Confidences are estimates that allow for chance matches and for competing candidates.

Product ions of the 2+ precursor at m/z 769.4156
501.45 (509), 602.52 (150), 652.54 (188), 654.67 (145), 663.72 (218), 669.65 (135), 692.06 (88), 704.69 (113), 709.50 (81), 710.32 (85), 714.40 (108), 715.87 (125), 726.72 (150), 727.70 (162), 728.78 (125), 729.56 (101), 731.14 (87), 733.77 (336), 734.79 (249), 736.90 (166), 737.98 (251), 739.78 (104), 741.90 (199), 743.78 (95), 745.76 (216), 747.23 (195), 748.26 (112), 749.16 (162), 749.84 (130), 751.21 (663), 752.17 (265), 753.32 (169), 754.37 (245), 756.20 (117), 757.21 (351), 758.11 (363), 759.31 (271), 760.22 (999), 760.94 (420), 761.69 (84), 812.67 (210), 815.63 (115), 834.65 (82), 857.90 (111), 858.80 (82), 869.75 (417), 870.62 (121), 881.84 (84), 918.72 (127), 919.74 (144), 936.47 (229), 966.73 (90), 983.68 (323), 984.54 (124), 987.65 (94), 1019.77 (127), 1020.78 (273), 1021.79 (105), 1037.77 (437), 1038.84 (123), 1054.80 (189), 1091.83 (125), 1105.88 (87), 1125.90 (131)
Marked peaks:
y5 501.45
y6 602.52
b7-17 652.54
y14(2+) 663.72
b7 669.65
b8-17 709.50
p-18(2+) 760.22
y8 812.67
y9 869.75
y9 M+1 870.62
b10-18 918.72
y10 983.68
y10 M+1 984.54
b11-18 1019.77
b11 1037.77
b11 M+1 1038.84
y11 1054.80
y12 1125.90
Candidate sequences:
- VIAEAANGPLTPAADK (99%)
Mods: none; Intensity explained: 36%; Backbone bonds with an ion: 8 of 15; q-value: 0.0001; Precursor neutral mass: 1536.817 Da; Residues the ladder does not order: V1-I2, A3-E4, P9-L10, P12-K16

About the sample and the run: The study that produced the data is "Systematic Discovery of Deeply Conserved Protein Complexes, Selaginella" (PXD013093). Sample origin: Selaginella moellendorffii. Co-fractionation mass spectrometry of a native protein extract from the spike moss Selaginella moellendorffii to discover conserved protein complexes. One extract from green tissue was separated by size exclusion chromatography and by a triple-column ion exchange series, and each fraction was analysed by LC-MS/MS. Sample conditions: run type: fraction series; material: green tissue; extract: native protein extract, size exclusion chromatography; fraction: SEC fraction 20. Protease used: trypsin. Instrument: Orbitrap Fusion Lumos. Fragment m/z values are accurate only to about 0.5.